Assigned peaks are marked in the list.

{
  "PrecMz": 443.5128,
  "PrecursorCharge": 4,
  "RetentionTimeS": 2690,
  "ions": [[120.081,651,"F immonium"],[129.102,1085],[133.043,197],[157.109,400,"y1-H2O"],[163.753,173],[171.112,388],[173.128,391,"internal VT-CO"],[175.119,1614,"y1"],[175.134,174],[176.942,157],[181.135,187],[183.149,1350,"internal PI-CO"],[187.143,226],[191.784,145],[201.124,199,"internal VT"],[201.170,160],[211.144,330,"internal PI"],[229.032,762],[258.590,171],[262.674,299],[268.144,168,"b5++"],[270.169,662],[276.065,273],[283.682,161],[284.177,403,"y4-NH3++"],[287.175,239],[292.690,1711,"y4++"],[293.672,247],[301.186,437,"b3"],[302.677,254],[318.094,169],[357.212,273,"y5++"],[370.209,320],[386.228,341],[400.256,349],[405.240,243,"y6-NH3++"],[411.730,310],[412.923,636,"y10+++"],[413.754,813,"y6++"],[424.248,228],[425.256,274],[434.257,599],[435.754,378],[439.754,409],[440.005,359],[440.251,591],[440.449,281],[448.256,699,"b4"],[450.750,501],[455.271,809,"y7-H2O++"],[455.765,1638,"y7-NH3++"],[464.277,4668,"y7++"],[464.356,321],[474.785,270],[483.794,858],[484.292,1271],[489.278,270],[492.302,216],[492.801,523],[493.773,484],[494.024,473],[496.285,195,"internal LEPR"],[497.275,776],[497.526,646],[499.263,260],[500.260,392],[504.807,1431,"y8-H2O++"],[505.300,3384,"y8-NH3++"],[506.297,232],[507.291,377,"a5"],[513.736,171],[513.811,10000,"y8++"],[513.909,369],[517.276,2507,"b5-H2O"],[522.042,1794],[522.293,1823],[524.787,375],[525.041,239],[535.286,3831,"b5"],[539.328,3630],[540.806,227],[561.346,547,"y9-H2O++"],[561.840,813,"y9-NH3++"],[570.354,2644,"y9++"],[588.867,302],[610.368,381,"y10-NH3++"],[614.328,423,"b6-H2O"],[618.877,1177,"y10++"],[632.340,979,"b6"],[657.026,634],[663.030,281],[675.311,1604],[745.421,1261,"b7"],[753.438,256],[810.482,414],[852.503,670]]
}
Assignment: KATFSPIVTLEPRRR, 0.99
PTMs: none; Formula: C79H135N25O21; Precursor mass error: -2.4 ppm; Share of listed intensity explained: 61%; Backbone bonds with an ion: 10 of 14; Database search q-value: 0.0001; Source protein: Ankyrin-2 (ANK2, Q01484); Protein positions: 1213-1227; Species: Homo sapiens; Measured neutral mass: 1770.022 Da; Order not shown by the fragments: K1-T3, P12-R14

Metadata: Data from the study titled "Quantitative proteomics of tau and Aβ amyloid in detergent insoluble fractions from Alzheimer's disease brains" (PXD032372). Organism(s): Homo sapiens. Sample details: material: frontal cortex; clinical group: Alzheimer's disease. Proteins were cut into peptides with Lys-N. Spectra were acquired by HCD fragmentation; the instrument was Orbitrap Eclipse.